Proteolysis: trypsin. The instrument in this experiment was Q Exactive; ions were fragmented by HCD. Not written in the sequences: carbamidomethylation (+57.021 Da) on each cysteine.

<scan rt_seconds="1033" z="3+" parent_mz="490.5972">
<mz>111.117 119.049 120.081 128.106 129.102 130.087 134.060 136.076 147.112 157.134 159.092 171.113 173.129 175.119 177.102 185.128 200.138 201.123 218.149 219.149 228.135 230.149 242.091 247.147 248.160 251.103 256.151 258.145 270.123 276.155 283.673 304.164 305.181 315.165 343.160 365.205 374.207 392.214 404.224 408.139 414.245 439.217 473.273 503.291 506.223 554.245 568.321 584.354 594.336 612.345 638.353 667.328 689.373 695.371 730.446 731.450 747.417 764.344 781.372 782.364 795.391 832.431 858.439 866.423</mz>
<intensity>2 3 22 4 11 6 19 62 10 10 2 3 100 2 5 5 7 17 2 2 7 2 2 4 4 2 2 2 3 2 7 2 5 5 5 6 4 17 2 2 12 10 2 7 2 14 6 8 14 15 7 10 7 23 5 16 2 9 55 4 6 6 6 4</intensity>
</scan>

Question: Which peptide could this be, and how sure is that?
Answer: GRISPTYGFVSGTK
Est. probability: 99%
Other candidates: none in contention

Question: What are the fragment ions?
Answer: F immonium = 120.08, y1-H2O = 129.10, y1-NH3 = 130.09, Y immonium = 136.08, y1 = 147.11, y2-H2O = 230.15, b5-H2O 2+ = 247.15, y2 = 248.16, b5 2+ = 256.15, internal-GFV = 304.16, y3 = 305.18, y4 = 392.21, b4 = 414.25, y5-H2O = 473.27, a6 = 584.35, b6-H2O = 594.34, b6 = 612.35, y6 = 638.35, y7 = 695.37, b8 = 832.43, y8 = 858.44
Looks chimeric with: SINIDYEK (2+), giving b2 = 201.12, y2 = 276.16, b3 = 315.17, y3 = 439.22, y4 = 554.25, y5 = 667.33, y6 = 781.37